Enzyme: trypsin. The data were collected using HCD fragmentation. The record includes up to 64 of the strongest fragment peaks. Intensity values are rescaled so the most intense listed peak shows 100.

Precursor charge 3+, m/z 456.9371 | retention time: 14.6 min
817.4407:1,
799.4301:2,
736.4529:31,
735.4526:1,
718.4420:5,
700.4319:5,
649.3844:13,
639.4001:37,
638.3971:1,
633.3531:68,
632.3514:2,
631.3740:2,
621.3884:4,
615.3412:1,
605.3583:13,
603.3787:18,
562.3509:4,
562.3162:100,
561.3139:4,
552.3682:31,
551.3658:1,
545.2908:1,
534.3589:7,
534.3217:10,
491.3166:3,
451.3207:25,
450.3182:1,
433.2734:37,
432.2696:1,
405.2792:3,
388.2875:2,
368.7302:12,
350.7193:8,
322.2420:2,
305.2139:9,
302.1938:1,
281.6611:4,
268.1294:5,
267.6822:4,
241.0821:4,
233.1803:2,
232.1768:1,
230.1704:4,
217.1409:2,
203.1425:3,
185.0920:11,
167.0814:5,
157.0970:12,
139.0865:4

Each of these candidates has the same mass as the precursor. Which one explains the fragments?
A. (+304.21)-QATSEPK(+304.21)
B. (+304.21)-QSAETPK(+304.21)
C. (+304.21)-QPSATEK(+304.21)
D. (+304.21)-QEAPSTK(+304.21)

The answer is (+304.21)-QEAPSTK(+304.21), option D.

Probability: 0.99
Fragment matches:
451.3207 → y1
552.3682 → y2
639.4001 → y3
736.4529 → y4
368.7302 → y4++
433.2734 → b1
562.3162 → b2
633.3531 → b3
817.4407 → b5
534.3589 → y2-H2O
267.6822 → y2-H2O++
621.3884 → y3-H2O
718.4420 → y4-H2O
545.2908 → b2-NH3
615.3412 → b3-H2O
799.4301 → b5-H2O
405.2792 → a1
534.3217 → a2
605.3583 → a3
157.0970 → int(PS-CO)
167.0814 → int(PS-H2O)
185.0920 → int(PS)
305.2139 → whole tag